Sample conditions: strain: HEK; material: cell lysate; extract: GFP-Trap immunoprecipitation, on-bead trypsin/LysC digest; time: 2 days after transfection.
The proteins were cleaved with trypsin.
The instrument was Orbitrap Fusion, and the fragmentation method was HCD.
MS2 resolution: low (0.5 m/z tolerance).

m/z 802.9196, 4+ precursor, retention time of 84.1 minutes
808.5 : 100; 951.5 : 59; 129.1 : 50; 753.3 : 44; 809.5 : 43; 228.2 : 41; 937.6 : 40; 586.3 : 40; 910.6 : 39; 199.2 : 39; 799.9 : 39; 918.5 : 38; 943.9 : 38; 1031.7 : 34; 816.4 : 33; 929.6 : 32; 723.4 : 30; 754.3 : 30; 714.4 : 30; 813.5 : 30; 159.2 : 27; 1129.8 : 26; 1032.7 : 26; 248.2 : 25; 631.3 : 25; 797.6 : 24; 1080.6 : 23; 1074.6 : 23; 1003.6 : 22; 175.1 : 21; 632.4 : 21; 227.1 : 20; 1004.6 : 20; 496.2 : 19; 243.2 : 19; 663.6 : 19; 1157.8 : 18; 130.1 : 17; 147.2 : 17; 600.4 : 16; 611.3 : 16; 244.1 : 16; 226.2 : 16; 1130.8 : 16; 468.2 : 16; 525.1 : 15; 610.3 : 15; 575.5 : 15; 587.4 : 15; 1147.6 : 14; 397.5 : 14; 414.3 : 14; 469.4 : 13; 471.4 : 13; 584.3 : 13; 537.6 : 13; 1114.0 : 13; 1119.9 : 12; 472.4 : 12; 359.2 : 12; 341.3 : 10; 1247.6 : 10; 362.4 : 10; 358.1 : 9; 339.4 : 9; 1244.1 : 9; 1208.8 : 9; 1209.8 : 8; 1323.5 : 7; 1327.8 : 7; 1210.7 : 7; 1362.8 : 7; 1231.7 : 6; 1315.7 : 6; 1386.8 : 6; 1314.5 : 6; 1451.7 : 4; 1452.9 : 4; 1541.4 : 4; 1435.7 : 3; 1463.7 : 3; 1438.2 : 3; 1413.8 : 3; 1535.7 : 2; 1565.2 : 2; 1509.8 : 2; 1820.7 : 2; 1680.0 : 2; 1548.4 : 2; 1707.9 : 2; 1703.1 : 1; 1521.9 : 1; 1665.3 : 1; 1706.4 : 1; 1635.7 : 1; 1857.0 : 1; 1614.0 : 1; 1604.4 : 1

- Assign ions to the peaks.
  175.1: y1 +R
226.2: y3++ +LY
808.5: y6 +PFL
937.6: y7 +E
1074.6: y8 +H
1315.7: y10 +QL
910.6: y14++
1031.7: y16++ +NK
1129.8: y18++ +PV
1244.1: y20++ +VE
228.2: b2 +LN
359.2: b3 +M
496.2: b4 +H
610.3: b5 +N
723.4: b6 +L
362.4: b6++
951.5: b8 +VE
525.1: b9++ +P
1147.6: b10 +V
631.3: b11++ +N
753.3: b13++ +KD
1323.5: b22++
341.3: b3-H2O

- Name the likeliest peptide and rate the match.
  LNMHNLVEPVNKDLEFQLHEPFLLYR (prob. 99%)

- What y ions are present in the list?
  y1, y3, y6, y7, y8, y10, y14, y16, y18 and y20.

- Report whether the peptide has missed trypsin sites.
  1; cleavage was missed after K12.

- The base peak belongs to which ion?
  The peak at m/z 808.5 is y6: the last 6 residues (PFLLYR), charge 1+.